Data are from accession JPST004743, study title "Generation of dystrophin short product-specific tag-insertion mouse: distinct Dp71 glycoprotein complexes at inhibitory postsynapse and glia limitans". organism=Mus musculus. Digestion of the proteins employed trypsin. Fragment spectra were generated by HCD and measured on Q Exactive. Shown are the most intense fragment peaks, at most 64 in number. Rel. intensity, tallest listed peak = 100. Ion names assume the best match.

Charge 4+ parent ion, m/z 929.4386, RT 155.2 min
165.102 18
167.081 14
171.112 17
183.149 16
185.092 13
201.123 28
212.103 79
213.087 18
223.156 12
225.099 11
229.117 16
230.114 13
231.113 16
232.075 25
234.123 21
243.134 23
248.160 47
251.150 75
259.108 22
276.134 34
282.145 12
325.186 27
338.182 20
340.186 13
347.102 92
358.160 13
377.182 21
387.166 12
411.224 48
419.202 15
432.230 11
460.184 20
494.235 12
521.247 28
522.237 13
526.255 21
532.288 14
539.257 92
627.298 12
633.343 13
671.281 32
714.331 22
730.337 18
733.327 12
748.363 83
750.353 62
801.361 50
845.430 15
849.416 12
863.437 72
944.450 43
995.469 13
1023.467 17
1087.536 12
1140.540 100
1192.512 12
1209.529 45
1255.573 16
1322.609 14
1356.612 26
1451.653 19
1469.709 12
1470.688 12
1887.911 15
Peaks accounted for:
- 248.160: y2 +TK
- 411.224: y3 +Y
- 526.255: y4 +D
- 627.298: y5 +T
- 714.331: y6 +S
- 801.361: y7 +S
- 1140.540: y10 +PLE
- 1255.573: y11 +D
- 1356.612: y12 +T
- 1469.709: y13 +L
- 1887.911: y17
- 944.450: y17++
- 251.150: b2 +LH
- 338.182: b3 +S
- 539.257: b5 +SN
- 750.353: b7 +PN
- 863.437: b8 +L
- 1023.467: b9 +C(cam)
- 1209.529: b11 +AD
- 1322.609: b12 +I
- 1451.653: b13 +E
- 521.247: b5-H2O
- 733.327: b7-NH3
- 845.430: b8-H2O
- 1192.512: b11-NH3
- 223.156: a2
- 995.469: a9
- 167.081: int PS-H2O
- 185.092: int PS
- 201.123: int DI-CO
- 212.103: int NP
- 213.087: int DP
- 225.099: int HS
- 229.117: int DI
- 230.114: int QT
- 232.075: int C(cam)A
- 243.134: int IE
- 276.134: int FQ
- 282.145: int PPS
- 325.186: int PNL
- 340.186: int PLE
- 347.102: int C(cam)AD
- 358.160: int DIE
- 377.182: int FQT
- 419.202: int PPSH
- 460.184: int LC(cam)AD
- 532.288: int PPSHL
- 671.281: int PNLC(cam)AD
Proposed peptide: LHSSNPNLC(cam)ADIEFQTPPSHLTDPLESSTDYTK, probability 99%
Modified residues: carbamidomethylation on C9 | Molecular formula: C160H244N42O58S | Calculated monoisotopic mass: 3713.7155 Da | Precursor error: +2.6 ppm | Backbone bonds with an ion: 20 of 32 | Source protein: Oxysterol-binding protein-related protein 6 (Osbpl6, Q8BXR9)